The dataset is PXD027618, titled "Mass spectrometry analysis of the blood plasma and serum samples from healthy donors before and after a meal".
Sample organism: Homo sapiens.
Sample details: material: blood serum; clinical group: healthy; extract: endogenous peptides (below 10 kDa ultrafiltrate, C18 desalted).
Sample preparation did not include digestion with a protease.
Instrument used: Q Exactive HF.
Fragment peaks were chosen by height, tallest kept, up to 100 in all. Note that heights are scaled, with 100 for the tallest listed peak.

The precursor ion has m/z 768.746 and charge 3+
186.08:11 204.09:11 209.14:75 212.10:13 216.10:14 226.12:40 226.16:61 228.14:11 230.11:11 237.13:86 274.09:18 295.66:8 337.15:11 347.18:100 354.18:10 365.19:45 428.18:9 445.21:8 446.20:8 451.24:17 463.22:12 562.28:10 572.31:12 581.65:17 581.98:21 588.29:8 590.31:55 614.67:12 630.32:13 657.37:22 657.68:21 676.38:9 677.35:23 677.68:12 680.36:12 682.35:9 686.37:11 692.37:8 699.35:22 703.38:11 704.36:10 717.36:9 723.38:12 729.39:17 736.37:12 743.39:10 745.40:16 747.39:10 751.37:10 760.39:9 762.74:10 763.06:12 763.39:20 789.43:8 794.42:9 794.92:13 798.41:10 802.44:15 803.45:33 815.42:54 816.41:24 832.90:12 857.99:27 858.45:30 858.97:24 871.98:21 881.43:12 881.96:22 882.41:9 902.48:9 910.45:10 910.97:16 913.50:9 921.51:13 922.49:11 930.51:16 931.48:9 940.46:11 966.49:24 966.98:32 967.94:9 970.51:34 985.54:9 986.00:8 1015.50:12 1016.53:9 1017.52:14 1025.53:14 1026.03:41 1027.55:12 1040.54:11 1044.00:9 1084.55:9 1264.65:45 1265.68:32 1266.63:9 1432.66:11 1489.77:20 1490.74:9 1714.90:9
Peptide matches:
#1 HVQPQPQPKPQVQLHVQSQT, near certain
Mods: none
Elemental formula: C101H162N32O30
Calculated monoisotopic mass: 2303.2135 Da
Matched intensity: 61%
Backbone bonds with an ion: 11 of 19
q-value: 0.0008
Source protein: Zyxin (ZYX, Q15942)
Residues: 223-242
Residues whose order the peaks leave open: H1-V2, P4-Q5, P6-Q7, P8-K9, P10-Q11, Q13-L14, S18-T20
Matched peaks:
m/z 463.22: y(4)
m/z 562.28: y(5)
m/z 699.35: y(6)
m/z 940.46: y(8)
m/z 1264.65: y(11)
m/z 1489.77: y(13)
m/z 745.40: y(13)++
m/z 1714.90: y(15)
m/z 857.99: y(15)++
m/z 970.51: y(17)++
m/z 237.13: b(2)
m/z 365.19: b(3)
m/z 590.31: b(5)
m/z 295.66: b(5)++
m/z 815.42: b(7)
m/z 1040.54: b(9)
m/z 1265.68: b(11)
m/z 803.45: b(14)++
m/z 871.98: b(15)++
m/z 921.51: b(16)++
m/z 985.54: b(17)++
m/z 230.11: y(2)-H2O
m/z 446.20: y(4)-NH3
m/z 794.42: y(7)-H2O
m/z 922.49: y(8)-H2O
m/z 913.50: y(16)-NH3++
m/z 1025.53: y(18)-H2O++
m/z 1026.03: y(18)-NH3++
m/z 347.18: b(3)-H2O
m/z 445.21: b(4)-NH3
m/z 572.31: b(5)-H2O
m/z 798.41: b(7)-NH3
m/z 794.92: b(14)-NH3++
m/z 1084.55: b(19)-NH3++
m/z 209.14: a(2)
m/z 762.74: precursor-H2O+++
m/z 763.06: precursor-NH3+++
m/z 216.10: int QS
m/z 226.12: int QP
m/z 226.16: int PK
m/z 228.14: int VQ
m/z 354.18: int QPQ
m/z 676.38: int PQPQPK
m/z 703.38: int PQVQLH
m/z 763.39: precursor-NH3+++ isotope
m/z 816.41: b(7) isotope